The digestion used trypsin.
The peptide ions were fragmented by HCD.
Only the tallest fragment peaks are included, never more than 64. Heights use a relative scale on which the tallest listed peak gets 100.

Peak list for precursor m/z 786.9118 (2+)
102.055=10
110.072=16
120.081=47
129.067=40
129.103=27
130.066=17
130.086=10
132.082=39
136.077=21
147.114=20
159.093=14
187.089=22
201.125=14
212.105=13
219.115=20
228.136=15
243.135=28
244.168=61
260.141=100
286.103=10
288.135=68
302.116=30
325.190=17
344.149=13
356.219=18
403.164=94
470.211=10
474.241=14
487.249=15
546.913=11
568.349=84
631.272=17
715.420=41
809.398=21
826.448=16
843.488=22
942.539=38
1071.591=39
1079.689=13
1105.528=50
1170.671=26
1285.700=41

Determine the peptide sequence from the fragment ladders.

With m/z 786.9118 and charge 2+, the precursor has a neutral mass of 1571.809 Da.

Reading the y ions from the C-terminus, with water plus a proton (19.018) as the start:
y1 147.114: +128.096 = K
y2 244.168: +97.054 = P
y? 568.349: +324.181 = a gap (residues unknown)
y? 715.420: +147.071 = F
y? 843.488: +128.068 = Q
y? 942.539: +99.051 = V
y? 1071.591: +129.052 = E
y? 1170.671: +99.080 = V
y? 1285.700: +115.029 = D
Intact peptide (MH+) less the final y ion: 287.12 = maybe T + W; order not shown

b ions read from the N-terminal end; the starting point is a proton (1.007):
b2 288.135: +287.128 = maybe M + R, or T + W; order not shown
b3 403.164: +115.029 = D
b5 631.272: +228.108 = maybe D + L/I, or E + V, or M + P; order not shown

Together the steps give [287.128]DVEVQF[324.181]PK, with each open stretch written as its mass.

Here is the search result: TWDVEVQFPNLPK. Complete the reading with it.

- TW: calculated 287.127, observed 287.128
- PNL: calculated 324.180, observed 324.181
Calculated mass 1571.798 Da; observed 1571.809 Da.

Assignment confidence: 0.99
Fragment ions: 102.055 = imm E | 120.081 = imm F | 129.103 = y1-H2O | 130.086 = y1-NH3 | 147.114 = y1 | 159.093 = imm W | 212.105 = int. PN | 228.136 = int. VQ | 244.168 = y2 | 260.141 = a2 | 288.135 = b2 | 302.116 = int. WD | 325.190 = int. PNL | 344.149 = int. DVE | 403.164 = b3 | 568.349 = y5 | 631.272 = b5 | 715.420 = y6 | 826.448 = y7-NH3 | 843.488 = y7 | 942.539 = y8 | 1071.591 = y9 | 1170.671 = y10 | 1285.700 = y11